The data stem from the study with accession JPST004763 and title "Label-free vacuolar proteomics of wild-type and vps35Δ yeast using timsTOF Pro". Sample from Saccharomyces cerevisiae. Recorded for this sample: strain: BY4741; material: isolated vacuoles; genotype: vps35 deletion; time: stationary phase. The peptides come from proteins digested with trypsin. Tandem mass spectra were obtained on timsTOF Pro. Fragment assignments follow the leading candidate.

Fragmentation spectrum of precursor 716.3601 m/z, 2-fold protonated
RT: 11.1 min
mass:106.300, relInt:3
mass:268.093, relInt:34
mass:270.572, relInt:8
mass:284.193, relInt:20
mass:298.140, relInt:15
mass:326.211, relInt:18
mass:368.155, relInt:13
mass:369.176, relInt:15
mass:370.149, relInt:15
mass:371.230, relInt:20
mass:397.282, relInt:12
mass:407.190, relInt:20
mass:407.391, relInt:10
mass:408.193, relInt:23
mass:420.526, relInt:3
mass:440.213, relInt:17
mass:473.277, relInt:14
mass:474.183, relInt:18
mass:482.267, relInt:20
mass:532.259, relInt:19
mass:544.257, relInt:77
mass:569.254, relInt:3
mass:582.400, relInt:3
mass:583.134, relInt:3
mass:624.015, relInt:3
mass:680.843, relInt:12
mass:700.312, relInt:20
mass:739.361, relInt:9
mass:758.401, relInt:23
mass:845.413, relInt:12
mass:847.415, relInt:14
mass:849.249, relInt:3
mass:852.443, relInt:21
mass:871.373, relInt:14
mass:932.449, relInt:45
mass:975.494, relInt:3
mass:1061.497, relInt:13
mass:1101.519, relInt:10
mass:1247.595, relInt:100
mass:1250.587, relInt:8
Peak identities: {"y3": 407.190, "y4": 544.257, "y6": 758.401, "y7": 845.413, "y8": 932.449, "y9": 1061.497, "y11": 1247.595, "y12 2+": 680.843, "b3": 284.193, "b4": 371.230, "b5-H2O": 482.267}
Call: AIVSESSTLHEMK (confident, 99%)
Molecular formula: C60H102N16O22S; Theoretical neutral mass: 1430.7075 Da; Precursor error: -1.3 ppm; Intensity explained: 51%; Bond coverage: 9 of 12; From protein: Transcription initiation factor TFIID subunit 2 (TAF2, P23255); Residues: 12-24; Taxon: Saccharomyces cerevisiae; Stretches of unproven order: T8-L9, E11-K13